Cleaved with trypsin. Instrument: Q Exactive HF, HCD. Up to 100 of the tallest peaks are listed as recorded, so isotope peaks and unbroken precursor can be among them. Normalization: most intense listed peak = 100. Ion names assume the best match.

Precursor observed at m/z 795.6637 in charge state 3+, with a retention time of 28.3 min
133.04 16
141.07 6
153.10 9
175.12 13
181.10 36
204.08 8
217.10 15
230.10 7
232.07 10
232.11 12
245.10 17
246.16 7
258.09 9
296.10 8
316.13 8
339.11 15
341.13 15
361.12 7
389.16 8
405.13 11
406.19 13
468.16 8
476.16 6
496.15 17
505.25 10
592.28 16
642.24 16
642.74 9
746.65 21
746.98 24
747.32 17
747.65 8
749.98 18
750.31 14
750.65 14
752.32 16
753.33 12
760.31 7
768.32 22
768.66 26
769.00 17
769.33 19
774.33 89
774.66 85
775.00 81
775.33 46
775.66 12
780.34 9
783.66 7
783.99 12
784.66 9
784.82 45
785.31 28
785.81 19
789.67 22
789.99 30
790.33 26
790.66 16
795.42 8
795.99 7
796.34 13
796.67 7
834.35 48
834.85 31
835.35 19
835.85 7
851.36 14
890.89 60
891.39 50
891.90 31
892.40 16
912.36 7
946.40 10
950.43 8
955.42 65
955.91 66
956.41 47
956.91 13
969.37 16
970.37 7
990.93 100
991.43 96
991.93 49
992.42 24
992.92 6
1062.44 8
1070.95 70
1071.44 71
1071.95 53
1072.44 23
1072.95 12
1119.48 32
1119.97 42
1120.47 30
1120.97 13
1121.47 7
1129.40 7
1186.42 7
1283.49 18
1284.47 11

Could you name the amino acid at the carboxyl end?
Arginine, R.

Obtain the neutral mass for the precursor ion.
By the relation M = (m/z − 1.00728) × 3, M is 2383.969 Da.

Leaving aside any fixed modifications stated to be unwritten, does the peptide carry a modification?
Yes, modified as follows: oxidation on M1, carbamidomethylation on C3, carbamidomethylation on C12, carbamidomethylation on C14, carbamidomethylation on C15 and carbamidomethylation on C18.

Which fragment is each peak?
175.12 [y1 +R]; 246.16 [y2 +A]; 406.19 [y3 +C(+57.02)]; 505.25 [y4 +V]; 592.28 [y5 +S]; 752.32 [y6 +C(+57.02)]; 912.36 [y7 +C(+57.02)]; 969.37 [y8 +G]; 1129.40 [y9 +C(+57.02)]; 1186.42 [y10 +G]; 1283.49 [y11 +P]; 642.24 [y11++]; 784.82 [y13++ +RE]; 834.35 [y14++ +V]; 890.89 [y15++ +L]; 955.42 [y16++ +E]; 990.93 [y17++ +A]; 1070.95 [y18++ +C(+57.02)]; 1119.48 [y19++ +P]; 245.10 [b2 +M(+15.99)P]; 405.13 [b3 +C(+57.02)]; 476.16 [b4 +A]; 389.16 [y3-NH3]; 946.40 [y16-H2O++]; 1062.44 [y18-NH3++]; 181.10 [b2-CH4SO]; 341.13 [b3-CH4SO]; 217.10 [a2]; 774.33 [parent-CH4SO+++]; 789.67 [parent-H2O+++]; 789.99 [parent-NH3+++]; 204.08 [internal C(+57.02)A-CO]; 230.10 [internal PC(+57.02)-CO]; 232.07 [internal C(+57.02)A]; 258.09 [internal PC(+57.02)]; 133.04 [imm C(cam)]; 642.74 [y11++ isotope]; 753.33 [y6 isotope]; 774.66 [parent-CH4SO+++ isotope]; 775.00 [parent-CH4SO+++ 2nd isotope]; 775.33 [parent-CH4SO+++ 3rd isotope]; 785.31 [y13++ isotope]; 785.81 [y13++ 2nd isotope]; 790.33 [parent-NH3+++ isotope]; 790.66 [parent-NH3+++ 2nd isotope]; 834.85 [y14++ isotope]; 891.39 [y15++ isotope]; 891.90 [y15++ 2nd isotope]; 892.40 [y15++ 3rd isotope]; 955.91 [y16++ isotope]; 956.41 [y16++ 2nd isotope]; 956.91 [y16++ 3rd isotope]; 970.37 [y8 isotope]; 991.43 [y17++ isotope]; 991.93 [y17++ 2nd isotope]; 992.42 [y17++ 3rd isotope]; 1071.44 [y18++ isotope]; 1071.95 [y18++ 2nd isotope]; 1072.44 [y18++ 3rd isotope]

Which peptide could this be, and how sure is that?
1. M(+15.99)PC(+57.02)AELVREPGC(+57.02)GC(+57.02)C(+57.02)SVC(+57.02)AR, 99%

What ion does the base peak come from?
The m/z 990.93 peak is y17++, meaning the last 17 residues (AELVREPGCGCCSVCAR), charge 2+.